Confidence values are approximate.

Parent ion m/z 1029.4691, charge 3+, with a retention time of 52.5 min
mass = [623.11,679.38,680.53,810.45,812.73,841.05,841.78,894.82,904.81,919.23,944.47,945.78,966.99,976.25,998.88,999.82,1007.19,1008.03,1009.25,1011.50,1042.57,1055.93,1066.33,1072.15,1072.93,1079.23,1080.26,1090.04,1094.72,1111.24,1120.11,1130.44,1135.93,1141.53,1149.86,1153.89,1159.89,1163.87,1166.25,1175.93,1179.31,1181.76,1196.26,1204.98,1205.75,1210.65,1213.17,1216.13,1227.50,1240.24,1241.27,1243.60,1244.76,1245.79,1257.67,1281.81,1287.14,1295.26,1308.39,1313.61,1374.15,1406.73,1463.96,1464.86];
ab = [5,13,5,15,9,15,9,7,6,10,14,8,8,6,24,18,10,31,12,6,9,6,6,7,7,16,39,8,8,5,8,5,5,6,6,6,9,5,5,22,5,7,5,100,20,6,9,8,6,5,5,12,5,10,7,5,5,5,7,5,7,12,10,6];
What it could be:
#1 GLP[Oxidation]GPP[Oxidation]GAP[Oxidation]GPQGFQGPPGEP[Oxidation]GEP[Oxidation]GGSGP[Oxidation]MGPR [0.20]
#2 GLP[Oxidation]GPP[Oxidation]GAP[Oxidation]GPQGFQGPP[Oxidation]GEPGEP[Oxidation]GGSGP[Oxidation]MGPR [0.15]
The site of the modification is ambiguous.
Neutral mass: 3085.385 Da
Annotated peaks for the first candidate:
679.38  b(8)
680.53  b(8) iso1
812.73  y(17)^2
841.05  y(18)^2
944.47  y(10)
1007.19  y(21)^2
1072.15  b(23)^2
1130.44  y(12)
1204.98  y(25)^2
1240.24  y(26)^2
1243.60  y(13)
1244.76  y(13) iso1
1257.67  b(28)^2
1406.73  b(15)

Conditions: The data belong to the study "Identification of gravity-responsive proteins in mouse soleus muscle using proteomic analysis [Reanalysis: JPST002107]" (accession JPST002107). Material from Mus musculus was analysed. Conditions of this sample: strain: C57BL/6J; material: soleus muscle; treatment: hypergravity. The proteins were cleaved with trypsin. The data come from LTQ Orbitrap Elite. Low-resolution MS/MS; allow 0.5 m/z on fragment masses.